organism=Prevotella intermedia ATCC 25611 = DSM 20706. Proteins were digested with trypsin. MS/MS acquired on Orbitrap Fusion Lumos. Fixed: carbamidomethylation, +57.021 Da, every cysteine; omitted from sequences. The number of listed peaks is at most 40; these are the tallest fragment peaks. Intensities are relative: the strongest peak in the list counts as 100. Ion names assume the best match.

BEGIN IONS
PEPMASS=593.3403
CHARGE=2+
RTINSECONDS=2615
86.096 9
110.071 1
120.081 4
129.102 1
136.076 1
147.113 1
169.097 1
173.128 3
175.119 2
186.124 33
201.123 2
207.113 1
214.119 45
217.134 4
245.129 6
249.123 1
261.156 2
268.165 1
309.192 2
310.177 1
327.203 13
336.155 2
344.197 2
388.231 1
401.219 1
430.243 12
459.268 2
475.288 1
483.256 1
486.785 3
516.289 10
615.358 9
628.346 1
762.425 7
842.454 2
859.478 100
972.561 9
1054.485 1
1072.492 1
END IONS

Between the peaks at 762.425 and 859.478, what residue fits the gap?
Gap: 97.053 | Match: proline (P) | Residue mass: 97.053

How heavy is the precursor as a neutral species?
1184.666 Da [(m/z − 1.00728) × 2].

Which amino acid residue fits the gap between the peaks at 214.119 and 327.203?
For a gap of 113.084, the match is leucine or isoleucine (L/I), with residue mass 113.084.

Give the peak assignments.
immonium L/I 86.10 | immonium F 120.08 | y1 175.12 | a2 186.12 | b2 214.12 | int. PF-CO 217.13 | int. PF 245.13 | b3-H2O 309.19 | b3-NH3 310.18 | b3 327.20 | int. PFV 344.20 | y4 388.23 | int. PFVG 401.22 | y9²⁺ 430.24 | y5 459.27 | y10²⁺ 486.79 | y6 516.29 | y7 615.36 | y8 762.43 | y9-NH3 842.45 | y9 859.48 | y10 972.56

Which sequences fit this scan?
- NVIPFVGAGVGR (near certain)

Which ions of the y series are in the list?
y1, y4, y5, y6, y7, y8, y9 and y10.